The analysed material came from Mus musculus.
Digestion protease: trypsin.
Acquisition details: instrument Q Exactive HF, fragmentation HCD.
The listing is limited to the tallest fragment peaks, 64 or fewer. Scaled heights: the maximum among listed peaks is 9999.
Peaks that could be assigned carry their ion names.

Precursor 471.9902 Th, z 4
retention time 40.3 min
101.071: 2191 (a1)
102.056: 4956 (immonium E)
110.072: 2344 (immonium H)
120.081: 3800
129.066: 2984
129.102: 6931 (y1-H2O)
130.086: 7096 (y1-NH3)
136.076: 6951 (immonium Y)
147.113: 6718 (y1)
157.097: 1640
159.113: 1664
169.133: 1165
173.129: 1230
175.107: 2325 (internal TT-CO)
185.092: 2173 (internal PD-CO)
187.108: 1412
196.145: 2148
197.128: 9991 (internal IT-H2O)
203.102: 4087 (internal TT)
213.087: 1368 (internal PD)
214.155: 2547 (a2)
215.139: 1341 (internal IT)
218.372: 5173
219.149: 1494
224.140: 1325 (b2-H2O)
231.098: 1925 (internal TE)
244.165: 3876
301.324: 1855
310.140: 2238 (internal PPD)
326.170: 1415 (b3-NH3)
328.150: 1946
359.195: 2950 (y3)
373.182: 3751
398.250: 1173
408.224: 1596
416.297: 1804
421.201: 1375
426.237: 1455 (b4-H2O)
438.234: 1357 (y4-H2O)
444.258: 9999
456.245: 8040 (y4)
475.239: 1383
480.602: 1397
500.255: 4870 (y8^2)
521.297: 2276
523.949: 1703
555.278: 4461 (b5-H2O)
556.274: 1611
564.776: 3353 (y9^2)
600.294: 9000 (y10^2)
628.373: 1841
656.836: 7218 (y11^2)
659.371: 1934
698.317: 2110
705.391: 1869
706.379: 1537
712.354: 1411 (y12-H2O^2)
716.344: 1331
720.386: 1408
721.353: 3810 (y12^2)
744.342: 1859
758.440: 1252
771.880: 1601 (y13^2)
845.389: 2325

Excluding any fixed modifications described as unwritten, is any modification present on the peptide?
None.

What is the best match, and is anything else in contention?
#1 QITTELAEHRSYPPDK | 99%